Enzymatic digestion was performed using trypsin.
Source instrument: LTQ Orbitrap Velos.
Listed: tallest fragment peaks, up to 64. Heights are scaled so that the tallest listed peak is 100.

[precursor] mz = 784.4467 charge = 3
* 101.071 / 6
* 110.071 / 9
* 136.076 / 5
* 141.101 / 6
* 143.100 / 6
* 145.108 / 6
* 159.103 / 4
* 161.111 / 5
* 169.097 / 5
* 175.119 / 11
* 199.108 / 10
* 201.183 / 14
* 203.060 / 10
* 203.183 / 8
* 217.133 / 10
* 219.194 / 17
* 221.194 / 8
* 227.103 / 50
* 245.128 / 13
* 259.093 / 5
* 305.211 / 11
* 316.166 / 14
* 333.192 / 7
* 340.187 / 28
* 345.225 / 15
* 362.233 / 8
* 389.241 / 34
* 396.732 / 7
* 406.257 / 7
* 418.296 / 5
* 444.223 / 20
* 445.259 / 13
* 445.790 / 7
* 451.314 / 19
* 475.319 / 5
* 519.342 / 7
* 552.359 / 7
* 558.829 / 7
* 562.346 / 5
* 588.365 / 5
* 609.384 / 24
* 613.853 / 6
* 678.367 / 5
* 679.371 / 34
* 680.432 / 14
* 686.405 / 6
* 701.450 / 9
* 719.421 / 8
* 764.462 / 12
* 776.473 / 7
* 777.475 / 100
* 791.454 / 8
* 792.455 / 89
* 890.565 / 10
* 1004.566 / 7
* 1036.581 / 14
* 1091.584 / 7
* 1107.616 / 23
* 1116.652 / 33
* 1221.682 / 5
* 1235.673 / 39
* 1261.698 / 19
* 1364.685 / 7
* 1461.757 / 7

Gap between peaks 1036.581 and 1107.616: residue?
Here the gap is 71.035, a match for alanine (A) with its residue mass of 71.037.

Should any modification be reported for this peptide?
Yes, it has an iTRAQ 8-plex tag on the N-terminus, carbamidomethylation on C3 and an iTRAQ 8-plex tag on K16.

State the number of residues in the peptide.
16 residues long.

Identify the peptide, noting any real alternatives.
#1 [iTRAQ8plex]-TLC[Carbamidomethyl]IPFAQPELPAGTK[iTRAQ8plex] (confident)

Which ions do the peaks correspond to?
451.31 is y1 | 552.36 is y2 | 609.38 is y3 | 680.43 is y4 | 777.48 is y5 | 389.24 is y5^2 | 890.57 is y6 | 445.79 is y6^2 | 1116.65 is y8 | 558.83 is y8^2 | 406.26 is b1 | 519.34 is b2 | 679.37 is b3 | 792.46 is b4 | 1036.58 is b6 | 1107.62 is b7 | 1235.67 is b8 | 1461.76 is b10 | 613.85 is y9-18^2 | 764.46 is a4 | 141.10 is int(PA-28) | 169.10 is int(PA) | 199.11 is int(PE-28) | 217.13 is int(PF-28) | 227.10 is int(PE) | 245.13 is int(PF) | 316.17 is int(PFA) | 340.19 is int(PEL) | 444.22 is int(PFAQ) | 101.07 is Imm-Q | 305.21 is whole tag

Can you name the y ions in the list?
y1, y2, y3, y4, y5, y6 and y8.

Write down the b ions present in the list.
b1, b2, b3, b4, b6, b7, b8 and b10.

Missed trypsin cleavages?
None present.

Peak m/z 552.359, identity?
m/z 552.359 represents y2, namely the last 2 residues (TK), charge 1+.